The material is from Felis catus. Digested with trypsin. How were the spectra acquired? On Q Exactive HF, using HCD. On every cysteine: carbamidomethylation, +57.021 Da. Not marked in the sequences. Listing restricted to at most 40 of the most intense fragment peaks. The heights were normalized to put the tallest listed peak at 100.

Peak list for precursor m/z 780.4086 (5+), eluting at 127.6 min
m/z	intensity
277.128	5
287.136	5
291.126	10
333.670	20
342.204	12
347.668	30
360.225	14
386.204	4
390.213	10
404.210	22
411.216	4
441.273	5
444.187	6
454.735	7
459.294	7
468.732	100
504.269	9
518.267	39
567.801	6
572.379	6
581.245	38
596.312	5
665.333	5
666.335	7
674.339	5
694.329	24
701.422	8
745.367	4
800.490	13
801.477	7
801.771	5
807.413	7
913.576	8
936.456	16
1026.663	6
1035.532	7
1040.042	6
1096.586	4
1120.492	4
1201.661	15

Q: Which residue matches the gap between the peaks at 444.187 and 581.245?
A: The gap is 137.058, which matches histidine (H), residue mass 137.059.

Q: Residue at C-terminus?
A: Lysine, i.e. K.

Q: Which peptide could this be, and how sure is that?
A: DGRDHIIEVVGSSMPLIGDHQDEDKQLIVELVVNK (0.99)

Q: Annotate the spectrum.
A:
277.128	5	unassigned
287.136	5	unassigned
291.126	10	b5(2+)
333.670	20	unassigned
342.204	12	internal IEV
347.668	30	b6(2+)
360.225	14	y3
386.204	4	unassigned
390.213	10	unassigned
404.210	22	b7(2+)
411.216	4	unassigned
441.273	5	internal IEVV
444.187	6	b4
454.735	7	unassigned
459.294	7	y4
468.732	100	b8(2+)
504.269	9	unassigned
518.267	39	b9(2+)
567.801	6	b10(2+)
572.379	6	y5
581.245	38	b5
596.312	5	b11(2+)
665.333	5	unassigned
666.335	7	a6
674.339	5	b13-H2O(2+)
694.329	24	b6
701.422	8	y6
745.367	4	unassigned
800.490	13	y7
801.477	7	unassigned
801.771	5	unassigned
807.413	7	b7
913.576	8	y8
936.456	16	b8
1026.663	6	y9
1035.532	7	b9
1040.042	6	y18(2+)
1096.586	4	y19(2+)
1120.492	4	unassigned
1201.661	15	y21(2+)

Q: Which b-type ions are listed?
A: b4, b5, b6, b7, b8, b9, b10 and b11.

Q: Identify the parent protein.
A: Synapsin-1 (SYN1, A0ABI7VZJ9), residues 379 to 413.